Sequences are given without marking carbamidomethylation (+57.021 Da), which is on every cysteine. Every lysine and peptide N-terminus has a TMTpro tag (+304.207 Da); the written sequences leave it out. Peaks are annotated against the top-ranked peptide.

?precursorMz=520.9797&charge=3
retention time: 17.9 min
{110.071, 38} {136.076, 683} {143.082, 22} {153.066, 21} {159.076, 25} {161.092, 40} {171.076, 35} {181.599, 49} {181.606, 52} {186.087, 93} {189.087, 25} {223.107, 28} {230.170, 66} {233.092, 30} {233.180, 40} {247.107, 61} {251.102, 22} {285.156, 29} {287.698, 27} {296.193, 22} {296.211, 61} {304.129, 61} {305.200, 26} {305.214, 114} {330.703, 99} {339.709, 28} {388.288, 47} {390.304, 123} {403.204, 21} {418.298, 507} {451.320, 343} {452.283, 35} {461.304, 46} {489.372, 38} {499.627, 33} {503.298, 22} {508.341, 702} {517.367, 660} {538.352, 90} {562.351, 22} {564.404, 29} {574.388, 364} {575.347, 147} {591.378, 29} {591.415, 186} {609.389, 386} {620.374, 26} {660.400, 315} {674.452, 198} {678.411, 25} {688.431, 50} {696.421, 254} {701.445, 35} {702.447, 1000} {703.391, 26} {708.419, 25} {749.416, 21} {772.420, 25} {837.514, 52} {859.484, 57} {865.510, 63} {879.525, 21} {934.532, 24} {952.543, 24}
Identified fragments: 702.45 is b4, 508.34 is y2, 136.08 is imm. Y, 517.37 is b2, 418.30 is b1, 609.39 is y3, 574.39 is b3, 451.32 is y1, 696.42 is y4, 674.45 is a4, 390.30 is a1, 305.21 is whole tag, 186.09 is int(GQ), 865.51 is b5, 859.48 is y5, 837.51 is a5, 161.09 is int(ST-CO), 489.37 is a2, 171.08 is int(ST-H2O), 233.09 is int(YS-H2O), 285.16 is int(VGQ), 591.38 is y3-H2O, 339.71 is y4-H2O++, 223.11 is int(YS-CO), 305.20 is y3++, 189.09 is int(ST), 159.08 is int(TG), 678.41 is y4-H2O, 934.53 is b6-H2O, 952.54 is b6, 251.10 is int(YS), 296.19 is y3-H2O++
Candidate: LVGQYSTGK (high)
Theoretical neutral mass: 1559.9168 Da
Matched intensity: 77%
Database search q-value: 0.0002
Neutral mass: 1559.917 Da
Order not shown by the fragments: none

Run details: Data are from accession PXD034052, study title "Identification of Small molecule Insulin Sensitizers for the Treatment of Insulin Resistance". The sample under study is from Mus musculus. Conditions of this sample: multiplex: pooled TMTpro-16plex channels of mixed experimental conditions. Protein digestion was performed with trypsin. Acquisition: HCD on Orbitrap Eclipse.